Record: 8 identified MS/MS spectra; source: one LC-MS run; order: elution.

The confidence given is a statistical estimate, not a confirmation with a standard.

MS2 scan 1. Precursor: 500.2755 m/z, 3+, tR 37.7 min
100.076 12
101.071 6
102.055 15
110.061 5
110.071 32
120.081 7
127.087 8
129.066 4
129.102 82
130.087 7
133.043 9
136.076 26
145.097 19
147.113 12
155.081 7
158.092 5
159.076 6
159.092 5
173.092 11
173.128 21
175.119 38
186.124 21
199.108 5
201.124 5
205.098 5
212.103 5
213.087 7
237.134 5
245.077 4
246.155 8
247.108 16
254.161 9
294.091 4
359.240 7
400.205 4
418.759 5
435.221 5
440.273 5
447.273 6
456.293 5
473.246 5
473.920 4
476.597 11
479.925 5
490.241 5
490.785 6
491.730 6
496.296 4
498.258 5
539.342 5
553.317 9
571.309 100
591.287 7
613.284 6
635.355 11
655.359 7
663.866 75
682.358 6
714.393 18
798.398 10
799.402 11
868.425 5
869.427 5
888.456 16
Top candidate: ATGKPRPTVTWER
Certainty: 99%
Interpreted peaks:
102.06 → Imm-E
145.10 → a2
155.08 → b2-H2O
158.09 → y1-NH3
159.08 → int(TG)
159.09 → Imm-W
173.09 → b2
173.13 → int(TV-CO)
175.12 → y1
186.12 → int(GK)
199.11 → int(PT)
201.12 → int(TV)
212.10 → b3-H2O
254.16 → int(PR)
476.60 → y12+++
490.24 → y3
571.31 → y9++
591.29 → y4
635.36 → y10++
655.36 → y11-NH3++
663.87 → y11++
714.39 → y12++
888.46 → y7

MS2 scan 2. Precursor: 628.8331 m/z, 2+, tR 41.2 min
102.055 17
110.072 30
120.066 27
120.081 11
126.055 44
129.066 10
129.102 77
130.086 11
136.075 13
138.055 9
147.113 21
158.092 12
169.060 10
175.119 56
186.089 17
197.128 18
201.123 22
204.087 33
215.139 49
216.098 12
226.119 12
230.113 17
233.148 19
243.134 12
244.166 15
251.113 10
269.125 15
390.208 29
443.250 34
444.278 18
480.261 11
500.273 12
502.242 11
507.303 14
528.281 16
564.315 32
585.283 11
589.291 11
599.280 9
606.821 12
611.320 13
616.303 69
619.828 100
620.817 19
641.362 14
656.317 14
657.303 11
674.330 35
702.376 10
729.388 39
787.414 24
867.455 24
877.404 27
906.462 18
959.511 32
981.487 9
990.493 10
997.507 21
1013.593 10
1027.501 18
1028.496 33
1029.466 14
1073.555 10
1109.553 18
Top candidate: EIERLPENTR
Certainty: 99%
Interpreted peaks:
102.06 → a1
158.09 → y1-NH3
175.12 → y1
215.14 → a2
243.13 → b2
390.21 → y3
443.25 → y7++
528.28 → b4
564.32 → y9++
599.28 → y5-NH3
616.30 → y5
619.83 → precursor-H2O++
641.36 → b5
729.39 → y6
867.46 → b7
981.49 → b8
997.51 → y8-NH3

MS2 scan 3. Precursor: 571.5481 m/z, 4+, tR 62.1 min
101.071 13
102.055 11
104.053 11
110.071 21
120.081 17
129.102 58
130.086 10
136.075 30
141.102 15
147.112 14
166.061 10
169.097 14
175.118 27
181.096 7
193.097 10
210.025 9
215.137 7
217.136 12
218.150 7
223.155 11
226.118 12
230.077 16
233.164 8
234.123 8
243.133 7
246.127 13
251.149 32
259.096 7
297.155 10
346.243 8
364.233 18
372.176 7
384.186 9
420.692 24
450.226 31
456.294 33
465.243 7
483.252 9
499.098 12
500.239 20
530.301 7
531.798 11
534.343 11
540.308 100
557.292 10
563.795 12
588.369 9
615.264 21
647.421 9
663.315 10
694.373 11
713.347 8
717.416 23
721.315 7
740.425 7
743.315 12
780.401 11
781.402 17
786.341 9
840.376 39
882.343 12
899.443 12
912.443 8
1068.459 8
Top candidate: PAGASVMNRPTQDQIEEIKAK
Certainty: 99%
Interpreted peaks:
101.07 → Imm-Q
102.06 → Imm-E
104.05 → Imm-M
129.10 → y1-H2O
130.09 → y1-NH3
141.10 → a2
147.11 → y1
169.10 → b2
218.15 → y2
226.12 → b3
297.16 → b4
346.24 → y3
384.19 → b5
465.24 → b6-H2O
483.25 → b6
588.37 → y5
663.32 → b13++
717.42 → y6

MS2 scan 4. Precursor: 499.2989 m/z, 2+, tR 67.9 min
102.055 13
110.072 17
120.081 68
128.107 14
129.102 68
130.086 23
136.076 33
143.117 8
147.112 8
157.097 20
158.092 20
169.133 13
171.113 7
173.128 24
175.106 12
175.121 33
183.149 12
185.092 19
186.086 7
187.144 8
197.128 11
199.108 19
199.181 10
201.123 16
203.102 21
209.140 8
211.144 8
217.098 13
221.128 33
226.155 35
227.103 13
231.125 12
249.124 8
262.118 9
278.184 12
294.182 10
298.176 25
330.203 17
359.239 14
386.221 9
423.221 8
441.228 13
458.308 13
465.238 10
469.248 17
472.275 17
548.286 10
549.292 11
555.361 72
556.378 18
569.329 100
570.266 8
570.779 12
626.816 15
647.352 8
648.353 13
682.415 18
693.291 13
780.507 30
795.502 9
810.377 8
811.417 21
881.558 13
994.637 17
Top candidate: TTILPPVEK
Certainty: 99%
Interpreted peaks:
102.06 → Imm-E
129.10 → y1-H2O
130.09 → y1-NH3
147.11 → y1
175.11 → a2
185.09 → b2-H2O
203.10 → b2
294.18 → int(PPV)
298.18 → b3-H2O
423.22 → int(PPVE)
472.28 → y4
569.33 → y5
682.42 → y6
795.50 → y7

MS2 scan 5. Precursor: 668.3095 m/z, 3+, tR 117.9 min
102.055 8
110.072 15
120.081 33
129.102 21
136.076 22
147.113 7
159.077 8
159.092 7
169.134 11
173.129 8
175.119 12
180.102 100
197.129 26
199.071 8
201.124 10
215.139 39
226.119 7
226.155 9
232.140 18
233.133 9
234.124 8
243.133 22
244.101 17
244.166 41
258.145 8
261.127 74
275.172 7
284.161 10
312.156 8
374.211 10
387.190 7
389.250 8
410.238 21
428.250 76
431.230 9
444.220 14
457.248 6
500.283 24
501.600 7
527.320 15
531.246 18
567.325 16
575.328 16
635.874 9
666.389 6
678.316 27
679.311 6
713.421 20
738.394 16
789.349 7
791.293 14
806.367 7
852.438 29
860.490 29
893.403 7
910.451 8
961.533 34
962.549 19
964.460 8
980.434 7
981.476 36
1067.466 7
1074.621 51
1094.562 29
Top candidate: (+42.01)-SSIGTGYDLSSSQFSPDGR
Certainty: 90%
Interpreted peaks:
102.06 → a1
120.08 → Imm-F
136.08 → Imm-Y
175.12 → y1
199.07 → b2-H2O
232.14 → y2
312.16 → b3-H2O
387.19 → b4
444.22 → y4
531.25 → y5
678.32 → y6
789.35 → y7-NH3
806.37 → y7
893.40 → y8
980.43 → y9
1067.47 → y10

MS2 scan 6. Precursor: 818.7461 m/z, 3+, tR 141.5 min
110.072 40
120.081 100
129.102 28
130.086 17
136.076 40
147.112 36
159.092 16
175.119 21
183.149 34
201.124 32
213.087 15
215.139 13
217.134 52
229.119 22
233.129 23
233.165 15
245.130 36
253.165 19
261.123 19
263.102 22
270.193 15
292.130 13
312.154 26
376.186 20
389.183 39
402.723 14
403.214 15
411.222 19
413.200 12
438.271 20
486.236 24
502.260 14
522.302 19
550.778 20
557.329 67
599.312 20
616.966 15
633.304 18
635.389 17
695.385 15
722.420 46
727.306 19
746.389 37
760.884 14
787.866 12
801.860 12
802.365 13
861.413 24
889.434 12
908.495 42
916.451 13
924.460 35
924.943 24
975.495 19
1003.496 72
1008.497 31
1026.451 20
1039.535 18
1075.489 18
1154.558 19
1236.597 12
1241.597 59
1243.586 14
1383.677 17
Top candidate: LRPSYQGSNPISDMWSLYALR
Certainty: 99%
Interpreted peaks:
136.08 → Imm-Y
159.09 → Imm-W
175.12 → y1
253.17 → b2-NH3
270.19 → b2
413.20 → int(PISD)
522.30 → y4
550.78 → b10++
635.39 → y5
722.42 → y6
908.50 → y7
975.50 → a9
1003.50 → b9
1039.54 → y8
1154.56 → y9
1241.60 → y10

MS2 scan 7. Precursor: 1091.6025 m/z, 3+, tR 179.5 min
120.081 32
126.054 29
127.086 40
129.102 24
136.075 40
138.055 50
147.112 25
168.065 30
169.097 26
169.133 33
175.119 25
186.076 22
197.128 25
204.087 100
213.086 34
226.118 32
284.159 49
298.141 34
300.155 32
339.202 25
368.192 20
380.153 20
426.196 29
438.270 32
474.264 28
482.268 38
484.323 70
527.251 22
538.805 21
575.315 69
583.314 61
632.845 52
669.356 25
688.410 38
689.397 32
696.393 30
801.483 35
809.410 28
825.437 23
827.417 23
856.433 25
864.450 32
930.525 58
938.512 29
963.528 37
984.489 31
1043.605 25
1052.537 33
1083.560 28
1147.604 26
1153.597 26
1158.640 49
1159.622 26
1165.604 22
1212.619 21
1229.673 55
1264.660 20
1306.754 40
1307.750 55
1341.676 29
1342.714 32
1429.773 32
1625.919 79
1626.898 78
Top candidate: STLPNGVSAPQIVLAAQPISLADIDLITNAAAK
Certainty: 90%
Interpreted peaks:
129.10 → y1-H2O
147.11 → y1
284.16 → b3-H2O
300.16 → int(LAD)
339.20 → int(PQI)
368.19 → int(PNGV)
438.27 → int(PQIV)
474.26 → y5
575.32 → y6
669.36 → b7
688.41 → y7
801.48 → y8
809.41 → b9-H2O
827.42 → b9
1052.54 → b11
1147.60 → b12-H2O
1165.60 → b12
1625.92 → y16

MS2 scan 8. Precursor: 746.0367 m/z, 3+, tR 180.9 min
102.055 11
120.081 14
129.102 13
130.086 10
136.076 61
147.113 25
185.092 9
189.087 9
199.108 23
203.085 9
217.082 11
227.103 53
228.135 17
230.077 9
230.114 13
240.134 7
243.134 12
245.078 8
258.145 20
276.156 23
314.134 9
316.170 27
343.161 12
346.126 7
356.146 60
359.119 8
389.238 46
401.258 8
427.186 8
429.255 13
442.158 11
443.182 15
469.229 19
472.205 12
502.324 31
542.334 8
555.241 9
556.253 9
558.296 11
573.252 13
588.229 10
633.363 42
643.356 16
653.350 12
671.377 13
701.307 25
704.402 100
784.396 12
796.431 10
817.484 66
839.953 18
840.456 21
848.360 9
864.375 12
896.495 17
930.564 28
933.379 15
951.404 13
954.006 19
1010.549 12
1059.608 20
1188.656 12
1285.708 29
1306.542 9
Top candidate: INDETQYSPEELLAMILEK
Certainty: 99%
Interpreted peaks:
102.06 → Imm-E
129.10 → y1-H2O
130.09 → y1-NH3
136.08 → Imm-Y
147.11 → y1
185.09 → int(SP)
199.11 → int(PE-CO)
203.09 → int(AM)
217.08 → int(DE-CO)
227.10 → int(PE)
228.14 → b2
230.08 → int(ND)
230.11 → int(TQ)
243.13 → int(EL)
245.08 → int(DE)
258.15 → y2-H2O
276.16 → y2
314.13 → int(SPE)
316.17 → int(LAM)
343.16 → b3
346.13 → int(DET)
356.15 → int(PEE)
359.12 → int(NDE)
389.24 → y3
429.26 → int(LLAM)
469.23 → int(PEEL)
472.21 → b4
502.32 → y4
555.24 → b5-H2O
573.25 → b5
633.36 → y5
643.36 → y11++
653.35 → int(PEELLA)
701.31 → b6
704.40 → y6
817.48 → y7
864.38 → b7
930.56 → y8
951.40 → b8
1059.61 → y9
1188.66 → y10
1285.71 → y11
1306.54 → b11

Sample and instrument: The sample under study is from Dreissena rostriformis bugensis. Sample conditions: material: digestive gland. The enzyme used for digestion was trypsin. Tandem mass spectra were obtained on Q Exactive HF-X.